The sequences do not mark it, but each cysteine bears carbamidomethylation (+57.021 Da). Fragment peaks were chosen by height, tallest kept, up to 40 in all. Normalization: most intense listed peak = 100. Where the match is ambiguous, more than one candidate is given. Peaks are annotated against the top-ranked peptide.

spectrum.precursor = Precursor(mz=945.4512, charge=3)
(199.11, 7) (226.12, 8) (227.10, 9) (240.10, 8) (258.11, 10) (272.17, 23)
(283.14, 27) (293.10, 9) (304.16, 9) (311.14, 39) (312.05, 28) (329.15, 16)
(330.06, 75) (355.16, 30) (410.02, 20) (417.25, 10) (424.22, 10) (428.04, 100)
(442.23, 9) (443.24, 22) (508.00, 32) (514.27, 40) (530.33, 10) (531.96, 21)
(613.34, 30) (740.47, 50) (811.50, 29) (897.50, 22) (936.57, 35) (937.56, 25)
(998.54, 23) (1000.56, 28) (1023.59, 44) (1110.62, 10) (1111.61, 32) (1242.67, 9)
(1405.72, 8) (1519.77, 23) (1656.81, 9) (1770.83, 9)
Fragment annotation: 272.17 -> y2 | 443.24 -> y4 | 514.27 -> y5 | 613.34 -> y6 | 897.50 -> y9 | 998.54 -> y10 | 1111.61 -> y11 | 1242.67 -> y12 | 1405.72 -> y13 | 1519.77 -> y14 | 1656.81 -> y15 | 258.11 -> b3 | 329.15 -> b4 | 442.23 -> b5 | 240.10 -> b3-H2O | 311.14 -> b4-H2O | 424.22 -> b5-H2O
Best candidate: EAGAIVCDFTGGHNYMLTGNIVAGNPR
Match probability: 0.99
Modifications: only the fixed ones
Elemental formula: C121H188N36O39S2
Theoretical neutral mass: 2833.3276 Da
Share of listed intensity explained: 35%
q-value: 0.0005
Order not shown by the fragments: E1-G3, V6-G12, G19-I21, G24-N25, P26-R27

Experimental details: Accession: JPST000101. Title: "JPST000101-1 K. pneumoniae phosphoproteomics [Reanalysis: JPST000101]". The analysed material came from Klebsiella pneumoniae. Recorded for this sample: extract: phosphopeptide enrichment. Protease for the digest: trypsin. These spectra were measured on TripleTOF 5600.